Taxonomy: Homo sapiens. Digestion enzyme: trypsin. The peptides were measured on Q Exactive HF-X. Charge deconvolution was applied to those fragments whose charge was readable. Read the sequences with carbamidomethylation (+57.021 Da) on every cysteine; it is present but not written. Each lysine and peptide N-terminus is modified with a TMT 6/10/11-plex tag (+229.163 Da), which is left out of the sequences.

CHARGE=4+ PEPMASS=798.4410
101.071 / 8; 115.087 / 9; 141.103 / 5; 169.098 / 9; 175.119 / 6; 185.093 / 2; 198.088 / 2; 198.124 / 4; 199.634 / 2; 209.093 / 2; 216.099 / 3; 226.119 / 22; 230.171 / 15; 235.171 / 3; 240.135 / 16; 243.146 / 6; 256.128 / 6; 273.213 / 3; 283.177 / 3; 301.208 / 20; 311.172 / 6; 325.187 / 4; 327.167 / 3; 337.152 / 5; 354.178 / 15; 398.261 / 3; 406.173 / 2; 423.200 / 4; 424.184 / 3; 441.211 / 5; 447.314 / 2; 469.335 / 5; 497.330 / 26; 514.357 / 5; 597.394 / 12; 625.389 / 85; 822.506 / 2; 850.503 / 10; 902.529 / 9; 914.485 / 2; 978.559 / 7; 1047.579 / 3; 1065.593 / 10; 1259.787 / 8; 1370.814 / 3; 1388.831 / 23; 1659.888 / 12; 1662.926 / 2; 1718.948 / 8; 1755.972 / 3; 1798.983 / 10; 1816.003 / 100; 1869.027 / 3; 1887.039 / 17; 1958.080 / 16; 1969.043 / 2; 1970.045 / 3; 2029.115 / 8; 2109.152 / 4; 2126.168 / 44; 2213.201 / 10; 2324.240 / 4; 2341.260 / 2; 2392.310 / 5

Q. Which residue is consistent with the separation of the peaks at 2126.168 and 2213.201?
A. Spacing 87.033 -> serine (S), residue mass 87.032.

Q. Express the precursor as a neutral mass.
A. The neutral mass is 3189.735 Da, from (m/z − 1.00728) × 4.

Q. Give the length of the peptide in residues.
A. 25 residues long.

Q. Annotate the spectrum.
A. 1816.003 y13; 625.389 b4; 2126.168 y17; 497.330 b3; 1388.831 y8; 226.119 internal QP; 301.208 b1; 1887.039 y14; 1958.080 y15; 240.135 internal PAA; 230.171 cleaved tag; 354.178 internal QPQ; 597.394 a4; 850.503 b6; 1065.593 b8; 2213.201 y18; 1798.983 y13-NH3; 169.098 internal PA; 902.529 y6; 101.071 immonium Q; 2029.115 y16; 1259.787 y7; 1718.948 y12; 978.559 b7; 311.172 internal PAAA; 175.119 y1; 256.128 internal SPA; 441.211 internal PQQS; 469.335 a3; 141.103 internal PA-CO; 2324.240 y19-NH3; 2109.152 y17-NH3; 325.187 internal PVQ; 198.124 internal QP-CO; 1047.579 b8-H2O; 1370.814 y8-H2O; 327.167 internal SPAA; 216.099 internal QS; 398.261 b2; 1869.027 y14-H2O; 273.213 a1; 2341.260 y19; 198.088 internal QS-H2O; 822.506 a6; 185.093 internal SP

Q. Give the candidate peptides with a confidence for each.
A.
  APVQPQQSPAAAPGGTDEKPSGKER (prob. 0.99)

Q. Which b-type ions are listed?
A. b1, b2, b3, b4, b6, b7 and b8.

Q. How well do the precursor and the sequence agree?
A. Taking 798.4410 as the calculated m/z, the error equals -0.1 ppm.

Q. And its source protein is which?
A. 26S proteasome non-ATPase regulatory subunit 2 (PSMD2, Q13200), residues 9 to 33.

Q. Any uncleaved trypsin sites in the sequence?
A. 1: after K23.